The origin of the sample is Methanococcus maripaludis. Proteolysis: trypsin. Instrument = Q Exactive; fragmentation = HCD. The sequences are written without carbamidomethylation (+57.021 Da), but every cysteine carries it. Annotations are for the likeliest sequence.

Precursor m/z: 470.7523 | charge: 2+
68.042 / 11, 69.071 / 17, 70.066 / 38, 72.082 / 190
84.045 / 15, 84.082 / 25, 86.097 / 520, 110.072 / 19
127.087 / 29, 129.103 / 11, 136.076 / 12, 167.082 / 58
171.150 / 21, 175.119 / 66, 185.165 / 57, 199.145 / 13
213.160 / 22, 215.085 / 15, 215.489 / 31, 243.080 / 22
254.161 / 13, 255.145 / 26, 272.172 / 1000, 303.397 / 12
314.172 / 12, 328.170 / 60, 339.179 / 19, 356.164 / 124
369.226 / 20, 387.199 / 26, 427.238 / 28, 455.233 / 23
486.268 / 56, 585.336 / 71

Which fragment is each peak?
y1 +R 175.119, y2 +P 272.172, y3 +D 387.199, y4 +V 486.268, y5 +V 585.336, b2 +[-17.0265]-QM 243.080, b3 +I 356.164, b4 +V 455.233, y2-18 254.161, y2-17 255.145, a1 84.045, a2 215.085, a3 328.170, a4 427.238, internal-VV-28 171.150, internal-IV-28 185.165, internal-VV 199.145, internal-IV 213.160, internal-VVD 314.172, Imm-P 70.066, Imm-V 72.082, Imm-L/I 86.097

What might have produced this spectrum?
[-17.0265]-QMIVVDPR
ID confidence: almost certain, 99%